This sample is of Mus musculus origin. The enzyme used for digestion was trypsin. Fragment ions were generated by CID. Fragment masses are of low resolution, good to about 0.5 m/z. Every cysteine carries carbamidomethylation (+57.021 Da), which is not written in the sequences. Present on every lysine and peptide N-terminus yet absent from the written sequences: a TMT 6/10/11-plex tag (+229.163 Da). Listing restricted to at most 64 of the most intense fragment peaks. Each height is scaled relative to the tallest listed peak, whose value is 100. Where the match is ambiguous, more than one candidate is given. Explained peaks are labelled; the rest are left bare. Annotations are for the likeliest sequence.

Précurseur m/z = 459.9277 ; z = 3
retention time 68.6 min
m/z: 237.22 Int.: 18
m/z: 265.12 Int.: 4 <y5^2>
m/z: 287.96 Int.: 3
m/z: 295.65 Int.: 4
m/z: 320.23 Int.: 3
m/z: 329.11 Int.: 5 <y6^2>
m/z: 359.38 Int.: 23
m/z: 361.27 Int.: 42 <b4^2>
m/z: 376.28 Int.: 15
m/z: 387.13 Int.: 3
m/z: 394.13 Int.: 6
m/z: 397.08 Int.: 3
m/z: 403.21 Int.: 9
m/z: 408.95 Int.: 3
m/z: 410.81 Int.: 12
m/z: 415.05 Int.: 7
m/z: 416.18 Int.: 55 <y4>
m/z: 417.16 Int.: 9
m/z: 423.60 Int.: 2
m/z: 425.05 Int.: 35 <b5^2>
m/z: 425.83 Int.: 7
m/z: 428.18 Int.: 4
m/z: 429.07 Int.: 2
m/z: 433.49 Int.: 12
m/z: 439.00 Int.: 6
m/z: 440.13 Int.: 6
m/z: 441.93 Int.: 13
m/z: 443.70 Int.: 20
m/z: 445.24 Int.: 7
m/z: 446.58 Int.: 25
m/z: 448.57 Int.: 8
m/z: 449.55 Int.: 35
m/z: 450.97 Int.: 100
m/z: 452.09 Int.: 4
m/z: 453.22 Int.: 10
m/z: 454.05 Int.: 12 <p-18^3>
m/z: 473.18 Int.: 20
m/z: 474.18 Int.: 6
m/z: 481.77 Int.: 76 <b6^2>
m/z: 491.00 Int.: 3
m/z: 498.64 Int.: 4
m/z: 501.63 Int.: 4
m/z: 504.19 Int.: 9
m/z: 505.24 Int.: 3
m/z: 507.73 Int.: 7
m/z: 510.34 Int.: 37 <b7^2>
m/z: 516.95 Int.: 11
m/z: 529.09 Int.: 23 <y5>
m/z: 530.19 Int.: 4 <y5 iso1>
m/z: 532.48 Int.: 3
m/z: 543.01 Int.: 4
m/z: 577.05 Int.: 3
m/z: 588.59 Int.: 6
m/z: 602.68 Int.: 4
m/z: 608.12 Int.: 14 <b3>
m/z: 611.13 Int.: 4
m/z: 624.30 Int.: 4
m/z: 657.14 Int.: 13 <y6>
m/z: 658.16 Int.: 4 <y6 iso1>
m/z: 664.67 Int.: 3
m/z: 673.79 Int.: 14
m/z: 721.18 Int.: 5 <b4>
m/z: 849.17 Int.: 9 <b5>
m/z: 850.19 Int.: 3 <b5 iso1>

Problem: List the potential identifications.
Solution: SQYLQLGPSR 0.99

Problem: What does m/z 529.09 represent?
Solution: m/z 529.09 is due to y5, that is, the last 5 residues (LGPSR), charge 1+.

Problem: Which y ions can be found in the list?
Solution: y4, y5 and y6.